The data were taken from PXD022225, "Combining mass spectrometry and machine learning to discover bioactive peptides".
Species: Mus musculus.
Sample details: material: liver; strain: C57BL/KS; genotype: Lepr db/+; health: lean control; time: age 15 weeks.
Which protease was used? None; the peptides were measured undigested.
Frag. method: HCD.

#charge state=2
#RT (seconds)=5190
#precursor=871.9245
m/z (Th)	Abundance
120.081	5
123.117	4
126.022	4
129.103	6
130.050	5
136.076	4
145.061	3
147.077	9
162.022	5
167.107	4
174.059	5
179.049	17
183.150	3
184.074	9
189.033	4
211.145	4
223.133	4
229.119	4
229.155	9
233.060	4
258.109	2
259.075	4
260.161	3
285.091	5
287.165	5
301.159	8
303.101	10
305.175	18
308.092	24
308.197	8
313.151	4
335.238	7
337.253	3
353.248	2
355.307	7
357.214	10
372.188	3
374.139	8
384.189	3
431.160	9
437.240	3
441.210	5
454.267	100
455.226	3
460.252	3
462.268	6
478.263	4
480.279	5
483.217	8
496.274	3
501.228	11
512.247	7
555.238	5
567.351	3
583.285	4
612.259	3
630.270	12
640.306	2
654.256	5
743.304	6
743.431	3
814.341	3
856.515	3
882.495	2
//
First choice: [+42.0106]-MEAGPSGAAAGAYLPPLQ (near certain)
Mods: acetylation on the N-terminus
Elemental formula: C77H119N19O25S
Calculated monoisotopic mass: 1741.8345 Da
Intensity explained: 47%
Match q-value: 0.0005
Taxon: Mus musculus
Neutral mass: 1741.834 Da
Order not fixed by the main ion series: P5-A8, A10-Y13
Marked peaks: y1-NH3 at 130.050; imm(Y) at 136.076; int(SG) at 145.061; y1 at 147.077; b1 at 174.059; int(LP-CO) at 183.150; int(LP) at 211.145; int(EAG) at 258.109; y2 at 260.161; b2-H2O at 285.091; b2 at 303.101; int(LPP) at 308.197; int(AGPS) at 313.151; y3 at 357.214; b3 at 374.139; int(PSGAA) at 384.189; b4 at 431.160; y4-NH3 at 437.240; y4 at 454.267; int(PSGAAA) at 455.226; y5 at 567.351; b7-H2O at 654.256; b8 at 743.304; b9 at 814.341